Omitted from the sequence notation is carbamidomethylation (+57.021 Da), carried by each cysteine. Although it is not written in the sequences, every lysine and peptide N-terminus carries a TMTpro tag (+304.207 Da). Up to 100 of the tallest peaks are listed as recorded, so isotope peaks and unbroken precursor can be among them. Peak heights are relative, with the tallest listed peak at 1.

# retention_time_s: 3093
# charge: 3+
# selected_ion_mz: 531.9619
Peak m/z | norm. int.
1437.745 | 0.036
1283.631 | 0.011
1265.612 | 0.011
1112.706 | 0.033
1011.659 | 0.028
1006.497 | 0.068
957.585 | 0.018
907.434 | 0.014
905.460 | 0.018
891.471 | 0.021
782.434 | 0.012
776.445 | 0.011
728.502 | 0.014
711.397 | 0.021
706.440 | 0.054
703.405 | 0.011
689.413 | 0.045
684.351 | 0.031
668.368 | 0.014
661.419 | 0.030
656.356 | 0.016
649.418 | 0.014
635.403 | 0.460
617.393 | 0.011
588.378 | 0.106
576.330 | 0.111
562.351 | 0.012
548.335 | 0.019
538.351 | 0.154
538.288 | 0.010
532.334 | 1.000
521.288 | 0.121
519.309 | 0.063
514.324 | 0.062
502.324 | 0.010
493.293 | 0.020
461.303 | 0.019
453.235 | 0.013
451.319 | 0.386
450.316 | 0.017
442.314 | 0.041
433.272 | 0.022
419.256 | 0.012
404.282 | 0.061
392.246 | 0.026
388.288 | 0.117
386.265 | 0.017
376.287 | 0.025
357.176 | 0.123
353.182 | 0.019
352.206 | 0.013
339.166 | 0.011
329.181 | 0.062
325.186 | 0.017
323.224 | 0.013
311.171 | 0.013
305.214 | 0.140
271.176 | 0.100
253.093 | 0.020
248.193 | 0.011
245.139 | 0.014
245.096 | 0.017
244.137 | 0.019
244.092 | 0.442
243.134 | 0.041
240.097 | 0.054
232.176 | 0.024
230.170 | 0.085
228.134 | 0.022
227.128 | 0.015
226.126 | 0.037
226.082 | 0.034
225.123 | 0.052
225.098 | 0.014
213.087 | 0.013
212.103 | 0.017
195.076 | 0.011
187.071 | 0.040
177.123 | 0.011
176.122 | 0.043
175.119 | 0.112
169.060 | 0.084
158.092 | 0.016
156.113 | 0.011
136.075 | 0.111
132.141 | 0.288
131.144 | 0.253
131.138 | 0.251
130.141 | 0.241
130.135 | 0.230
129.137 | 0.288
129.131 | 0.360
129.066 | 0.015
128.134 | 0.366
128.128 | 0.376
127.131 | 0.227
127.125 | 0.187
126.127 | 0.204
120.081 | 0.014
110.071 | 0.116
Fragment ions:
451.319 y(1) +K
588.378 y(2) +H
703.405 y(3) +D
352.206 y(3)^2
905.460 y(5) +SD
453.235 y(5)^2
538.288 y(7)^2 +GL
404.282 b(1) +V
519.309 b(2) +D
576.330 b(3) +G
689.413 b(4) +L
776.445 b(5) +S
891.471 b(6) +D
1006.497 b(7) +D
376.287 a(1)
548.335 a(3)
661.419 a(4)
110.071 imm H
305.214 tag ion
126.127 reporter ion
127.125 reporter ion
127.131 reporter ion
128.128 reporter ion
128.134 reporter ion
129.131 reporter ion
129.137 reporter ion
130.135 reporter ion
130.141 reporter ion
131.138 reporter ion
131.144 reporter ion
132.141 reporter ion
Assignment: VDGLSDDHK
Confidence in the match: 99%
PTMs: only the fixed ones
Error: -1.0 ppm
Matched intensity: 52%
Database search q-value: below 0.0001
Residues the ladder does not order: none

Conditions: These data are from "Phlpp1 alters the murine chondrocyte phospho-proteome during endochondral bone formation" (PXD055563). In terms of species, the sample is from Mus musculus. Sample details: material: chondrocytes; extract: total protein (unenriched); fraction: 09. Protease used: trypsin. The mass spectrometer was Orbitrap Fusion Lumos.